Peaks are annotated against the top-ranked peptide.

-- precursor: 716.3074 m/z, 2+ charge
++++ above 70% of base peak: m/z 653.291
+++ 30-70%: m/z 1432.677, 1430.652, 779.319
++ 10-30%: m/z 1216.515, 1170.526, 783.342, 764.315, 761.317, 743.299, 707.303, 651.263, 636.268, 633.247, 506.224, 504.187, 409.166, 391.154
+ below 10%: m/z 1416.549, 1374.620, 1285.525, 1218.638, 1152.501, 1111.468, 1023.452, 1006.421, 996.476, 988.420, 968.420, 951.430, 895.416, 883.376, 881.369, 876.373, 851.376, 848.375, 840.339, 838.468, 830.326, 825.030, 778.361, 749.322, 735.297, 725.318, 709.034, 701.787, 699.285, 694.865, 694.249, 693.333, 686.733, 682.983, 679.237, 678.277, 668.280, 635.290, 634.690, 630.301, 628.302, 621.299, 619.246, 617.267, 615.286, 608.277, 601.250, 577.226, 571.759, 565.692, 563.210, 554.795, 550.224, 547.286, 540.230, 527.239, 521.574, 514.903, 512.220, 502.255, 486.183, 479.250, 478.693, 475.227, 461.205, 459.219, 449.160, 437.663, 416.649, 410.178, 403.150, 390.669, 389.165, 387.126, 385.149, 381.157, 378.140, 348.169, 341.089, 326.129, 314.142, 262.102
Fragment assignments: {"653.29": "y5", "779.32": "b7", "651.26": "b6", "636.27": "y5-NH3", "761.32": "b7-H2O", "764.32": "y6-NH3", "409.17": "y3", "504.19": "b5", "633.25": "b6-H2O", "1170.53": "b10", "391.15": "y3-H2O", "707.30": "precursor-H2O++", "635.29": "y5-H2O", "1023.45": "b9", "876.37": "b8", "389.17": "b4", "1006.42": "b9-NH3", "262.10": "y2", "848.38": "a8", "486.18": "b5-H2O", "1152.50": "b10-H2O"}
Candidates:
#1 TTADDFQPFFNE | very strong, 99%
Calculated mass: 1430.5990 Da
Error: +0.9 ppm
Intensity explained: 42%
Bonds covered: 7 of 11
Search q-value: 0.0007
Cleavage: one end was not made by the enzyme
Residues the ladder does not order: T1-D4, N11-E12

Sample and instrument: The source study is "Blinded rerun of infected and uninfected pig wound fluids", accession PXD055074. The sample derives from Sus scrofa domesticus. Sample conditions: material: wound fluid from dressing; time: 24 hours post infection (day 1); extract: endogenous peptides (30 kDa filtrate). Digestion was done with trypsin. Mass spectrometer used: timsTOF HT.